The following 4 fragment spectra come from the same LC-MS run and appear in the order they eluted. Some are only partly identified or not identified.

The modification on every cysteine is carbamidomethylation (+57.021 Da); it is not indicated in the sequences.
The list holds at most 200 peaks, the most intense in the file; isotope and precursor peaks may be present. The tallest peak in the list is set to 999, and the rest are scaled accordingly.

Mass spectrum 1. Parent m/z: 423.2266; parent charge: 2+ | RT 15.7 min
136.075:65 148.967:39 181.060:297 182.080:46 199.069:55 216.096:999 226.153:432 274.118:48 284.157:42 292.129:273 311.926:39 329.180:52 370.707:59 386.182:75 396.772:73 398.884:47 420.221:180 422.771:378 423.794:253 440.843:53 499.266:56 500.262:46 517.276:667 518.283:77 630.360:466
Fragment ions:
517.28	y4
630.36	y5 +L
216.10	b2 +NT
329.18	b3 +L
499.27	y4-H2O
500.26	y4-NH3
199.07	b2-NH3
518.28	y4 iso1
Candidate: NTLCPIK (confidence 45%); else other (confidence 55%)

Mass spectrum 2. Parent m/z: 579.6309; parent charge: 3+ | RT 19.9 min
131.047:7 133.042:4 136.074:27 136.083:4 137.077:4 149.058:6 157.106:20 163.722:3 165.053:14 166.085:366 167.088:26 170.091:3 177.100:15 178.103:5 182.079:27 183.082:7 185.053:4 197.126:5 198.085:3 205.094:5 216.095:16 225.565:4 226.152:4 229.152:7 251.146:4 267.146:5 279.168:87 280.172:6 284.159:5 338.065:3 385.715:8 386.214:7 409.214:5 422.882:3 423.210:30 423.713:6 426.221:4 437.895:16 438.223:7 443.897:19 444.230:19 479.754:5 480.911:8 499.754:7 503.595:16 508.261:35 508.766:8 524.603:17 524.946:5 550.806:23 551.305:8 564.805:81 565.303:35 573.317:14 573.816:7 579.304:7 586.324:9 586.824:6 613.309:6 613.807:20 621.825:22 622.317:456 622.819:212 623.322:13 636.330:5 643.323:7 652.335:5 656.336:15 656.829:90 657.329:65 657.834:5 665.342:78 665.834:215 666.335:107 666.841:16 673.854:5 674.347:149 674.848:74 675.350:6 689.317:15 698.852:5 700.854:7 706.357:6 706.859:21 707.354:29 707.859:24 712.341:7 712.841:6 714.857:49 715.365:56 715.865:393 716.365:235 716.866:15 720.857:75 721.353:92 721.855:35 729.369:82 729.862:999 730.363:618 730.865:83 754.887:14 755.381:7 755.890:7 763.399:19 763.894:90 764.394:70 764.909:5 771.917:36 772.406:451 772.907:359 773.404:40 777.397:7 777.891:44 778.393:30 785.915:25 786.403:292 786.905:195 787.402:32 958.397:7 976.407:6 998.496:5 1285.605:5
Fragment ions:
166.09	y1 +F
279.17	y2 +L
689.32	b6
423.21	b7(2+) +R
479.75	b8(2+) +L
508.26	b9(2+) +G
564.81	b10(2+) +L
622.32	b11(2+) +N(deam)
665.83	b12(2+) +S
729.86	b13(2+) +Q
786.40	b14(2+) +L
998.50	b9-NH3
499.75	b9-NH3(2+)
613.31	b11-H2O(2+)
613.81	b11-NH3(2+)
656.83	b12-H2O(2+)
720.86	b13-H2O(2+)
721.35	b13-NH3(2+)
777.40	b14-H2O(2+)
777.89	b14-NH3(2+)
198.09	SQ-H2O internal
216.10	SQ internal
167.09	y1 iso1
280.17	y2 iso1
423.71	b7(2+) iso1
508.77	b9(2+) iso1
565.30	b10(2+) iso1
622.82	b11(2+) iso1
623.32	b11(2+) iso2
657.33	b12-H2O(2+) iso1
657.83	b12-H2O(2+) iso2
666.34	b12(2+) iso1
666.84	b12(2+) iso2
721.86	b13-NH3(2+) iso1
730.36	b13(2+) iso1
730.87	b13(2+) iso2
778.39	b14-NH3(2+) iso1
786.91	b14(2+) iso1
787.40	b14(2+) iso2
Candidate: RQTSSERLGLN(deam)SQLF (confidence 95%)
Residues whose order the peaks leave open: R1-E6

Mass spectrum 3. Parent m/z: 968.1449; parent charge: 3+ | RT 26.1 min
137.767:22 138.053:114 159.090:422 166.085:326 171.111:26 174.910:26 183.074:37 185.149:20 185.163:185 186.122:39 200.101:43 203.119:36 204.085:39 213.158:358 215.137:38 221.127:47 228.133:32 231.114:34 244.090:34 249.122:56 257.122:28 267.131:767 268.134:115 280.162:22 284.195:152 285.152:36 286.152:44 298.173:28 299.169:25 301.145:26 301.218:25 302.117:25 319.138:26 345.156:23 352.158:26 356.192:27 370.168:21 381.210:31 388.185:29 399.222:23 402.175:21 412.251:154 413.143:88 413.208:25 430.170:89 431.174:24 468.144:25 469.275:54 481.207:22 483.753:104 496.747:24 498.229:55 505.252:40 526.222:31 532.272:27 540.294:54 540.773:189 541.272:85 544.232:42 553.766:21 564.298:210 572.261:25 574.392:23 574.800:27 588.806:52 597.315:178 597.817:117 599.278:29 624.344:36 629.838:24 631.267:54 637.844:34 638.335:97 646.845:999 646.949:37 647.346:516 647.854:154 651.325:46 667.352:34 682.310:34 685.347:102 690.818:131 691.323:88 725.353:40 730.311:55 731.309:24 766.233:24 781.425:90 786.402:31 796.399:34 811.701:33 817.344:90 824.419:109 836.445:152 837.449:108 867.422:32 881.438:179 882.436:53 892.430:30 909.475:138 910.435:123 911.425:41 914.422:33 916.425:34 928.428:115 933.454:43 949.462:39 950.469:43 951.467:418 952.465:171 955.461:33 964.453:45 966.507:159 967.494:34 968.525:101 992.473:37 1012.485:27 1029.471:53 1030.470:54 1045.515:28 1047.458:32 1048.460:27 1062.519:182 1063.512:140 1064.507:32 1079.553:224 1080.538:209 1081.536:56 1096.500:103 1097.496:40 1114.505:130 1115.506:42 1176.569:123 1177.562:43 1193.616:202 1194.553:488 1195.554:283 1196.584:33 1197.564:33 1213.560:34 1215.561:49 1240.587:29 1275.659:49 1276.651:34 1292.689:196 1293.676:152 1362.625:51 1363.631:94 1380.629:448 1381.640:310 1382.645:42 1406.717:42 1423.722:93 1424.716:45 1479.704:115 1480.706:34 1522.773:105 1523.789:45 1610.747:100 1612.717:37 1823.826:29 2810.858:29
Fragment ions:
166.09	y1 +F
267.13	y2 +T
564.30	y5 +PSI
651.33	y6 +S
836.45	y8 +GK
951.47	y9 +N(deam)
213.16	b2 +IV
284.20	b3 +A
412.25	b4 +Q
469.28	b5 +G
909.48	b9
1193.62	b12 +GLN
1292.69	b13 +V
1423.72	b14 +M
249.12	y2-H2O
381.21	y7-H2O(2+)
933.45	y9-H2O
1362.63	y12-NH3
949.46	b10-NH3
1275.66	b13-NH3
185.16	a2
171.11	VA internal
186.12	GK internal
200.10	AQ internal
203.12	VM-CO internal
215.14	IT internal
228.13	LN internal
231.11	VM internal
244.09	QN(deam) internal
257.12	AQG internal
280.16	PSI-H2O internal
285.15	GLN internal
286.15	VW internal
298.17	PSI internal
299.17	VAQ internal
345.16	NVM internal
356.19	VAQG internal
370.17	GPTN internal
399.22	PSIT internal
413.21	NQGL internal
498.23	PTNQG internal
159.09	imm(W)
268.13	y2 iso1
837.45	y8 iso1
950.47	b10-NH3 iso1
952.47	y9 iso1
1363.63	y12-NH3 iso1
1424.72	b14 iso1
Candidate: IVAQGPTNQGLNVMVWNQN(deam)GKSPSITF with an M+1 precursor (confidence 90%)
Residues whose order the peaks leave open: I1-V2, P6-Q9, G10-N12, V15-Q18, G20-K21, P23-I25

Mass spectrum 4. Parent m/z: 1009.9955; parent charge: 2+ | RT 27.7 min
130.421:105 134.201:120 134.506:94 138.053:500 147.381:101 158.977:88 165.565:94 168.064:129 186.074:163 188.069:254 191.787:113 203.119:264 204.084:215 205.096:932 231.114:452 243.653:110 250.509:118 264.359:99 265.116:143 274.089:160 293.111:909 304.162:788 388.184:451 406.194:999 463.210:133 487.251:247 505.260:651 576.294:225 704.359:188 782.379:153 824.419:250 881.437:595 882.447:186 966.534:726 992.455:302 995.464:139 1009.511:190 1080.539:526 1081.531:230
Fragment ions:
205.10	y1 +W
304.16	y2 +V
293.11	b2 +EY
406.19	b3 +I
505.26	b4 +V
576.29	b5 +A
704.36	b6 +Q
388.18	b3-H2O
487.25	b4-H2O
265.12	a2
203.12	VM-CO internal
231.11	VM internal
Candidate: EYIVAQGPTNQGLNVMVW (confidence 90%)
Termini: one end was not made by the enzyme; Residues whose order the peaks leave open: E1-Y2, G7-M16

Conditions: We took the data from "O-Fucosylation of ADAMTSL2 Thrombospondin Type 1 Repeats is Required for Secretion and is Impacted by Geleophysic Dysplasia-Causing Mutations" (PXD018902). Sampled organism(s): Mus musculus. Experimental condition: strain: HEK293T (expression host); material: purified recombinant ADAMTSL2-Myc-6xHis protein. Enzyme used for proteolysis: chymotrypsin. The peptide ions were fragmented by HCD; the mass spectrometer was Q Exactive.